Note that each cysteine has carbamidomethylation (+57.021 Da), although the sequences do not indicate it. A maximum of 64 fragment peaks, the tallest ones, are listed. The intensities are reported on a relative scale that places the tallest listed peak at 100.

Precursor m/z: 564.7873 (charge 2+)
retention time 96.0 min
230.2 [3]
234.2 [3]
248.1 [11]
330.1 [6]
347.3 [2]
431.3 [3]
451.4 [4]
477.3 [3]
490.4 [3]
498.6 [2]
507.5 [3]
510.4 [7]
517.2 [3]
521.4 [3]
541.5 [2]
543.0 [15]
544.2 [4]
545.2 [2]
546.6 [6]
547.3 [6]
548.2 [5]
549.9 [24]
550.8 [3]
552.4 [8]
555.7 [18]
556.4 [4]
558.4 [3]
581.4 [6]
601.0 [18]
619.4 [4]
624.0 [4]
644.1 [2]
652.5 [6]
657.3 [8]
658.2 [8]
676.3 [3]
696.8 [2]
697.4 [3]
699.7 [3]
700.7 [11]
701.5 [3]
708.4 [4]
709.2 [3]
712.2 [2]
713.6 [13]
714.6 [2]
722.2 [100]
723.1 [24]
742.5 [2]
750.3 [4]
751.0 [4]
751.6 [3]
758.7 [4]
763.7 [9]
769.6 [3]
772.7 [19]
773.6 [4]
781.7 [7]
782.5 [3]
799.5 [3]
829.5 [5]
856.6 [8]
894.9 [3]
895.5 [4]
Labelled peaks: {"234.2": "y2", "347.3": "y3", "510.4": "y4", "581.4": "y5", "652.5": "y6", "799.5": "y7", "856.6": "y8", "477.3": "b5", "619.4": "b7", "895.5": "b9", "555.7": "parent-H2O^2"}
Candidate peptides:
1. [+43.0058]-ASAGFAAYISK (prob. 90%)
Modified residues: carbamylation on the N-terminus | Molecular formula: C51H77N13O16 | Calculated monoisotopic mass: 1127.5611 Da | Error: -1.0 ppm | Share of listed intensity explained: 14% | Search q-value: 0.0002 | Source protein: Phosphoglucomutase (pgcA, P18159) | Species: Bacillus subtilis | Neutral mass: 1127.560 Da

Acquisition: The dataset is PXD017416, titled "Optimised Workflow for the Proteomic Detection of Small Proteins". The sample was obtained from Bacillus subtilis subsp. subtilis str. 168. enzyme=trypsin. Fragmentation type: CID. Fragment masses are of low resolution, good to about 0.5 m/z.